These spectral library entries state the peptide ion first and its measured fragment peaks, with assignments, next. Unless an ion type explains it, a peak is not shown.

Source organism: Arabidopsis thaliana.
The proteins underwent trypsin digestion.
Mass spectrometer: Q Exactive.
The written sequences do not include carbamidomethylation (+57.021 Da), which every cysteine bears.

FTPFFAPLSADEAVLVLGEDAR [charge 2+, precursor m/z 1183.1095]
Masse 175.119, Int. 9.37 y1
Masse 183.149, Int. 6.44 int. PL-CO
Masse 211.144, Int. 10.85 int. PL
Masse 217.133, Int. 37.04 int. PF-CO
Masse 245.128, Int. 47.18 int. PF
Masse 246.156, Int. 37.02 y2
Masse 392.197, Int. 37.57 int. PFF
Masse 463.233, Int. 14.90 int. PFFA
Masse 547.250, Int. 9.78 y5
Masse 660.332, Int. 10.87 y6
Masse 693.336, Int. 5.39 b6-H2O
Masse 759.394, Int. 9.69 y7
Masse 872.486, Int. 11.24 y8
Masse 971.562, Int. 3.51 y9
Masse 1042.587, Int. 9.48 y10
Masse 1171.631, Int. 19.26 y11
Masse 1286.659, Int. 6.84 y12
Masse 1357.716, Int. 7.79 y13
Masse 1444.726, Int. 15.47 y14
Masse 1557.807, Int. 1.72 y15
Masse 1654.870, Int. 100.00 y16
Masse 1725.912, Int. 23.17 y17
Masse 1872.957, Int. 9.90 y18
Estimated confidence: 0.99

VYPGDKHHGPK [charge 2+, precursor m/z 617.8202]
Masse 110.072, Int. 12.54 immonium H
Masse 129.102, Int. 25.80 y1-H2O
Masse 136.076, Int. 100.00 immonium Y
Masse 155.082, Int. 10.57 int. PG
Masse 226.154, Int. 5.07 y2-H2O
Masse 235.144, Int. 56.63 a2
Masse 244.165, Int. 10.71 y2
Masse 270.107, Int. 13.68 int. PGD
Masse 301.187, Int. 31.39 y3
Masse 438.246, Int. 44.11 y4
Masse 477.746, Int. 15.86 y9-H2O 2+
Masse 486.754, Int. 80.55 y9 2+
Masse 575.301, Int. 12.23 y5
Masse 672.319, Int. 16.59 int. PGDKHH
Masse 703.397, Int. 11.86 y6
Masse 875.446, Int. 22.05 y8
Masse 972.496, Int. 37.79 y9
Estimated confidence: 0.99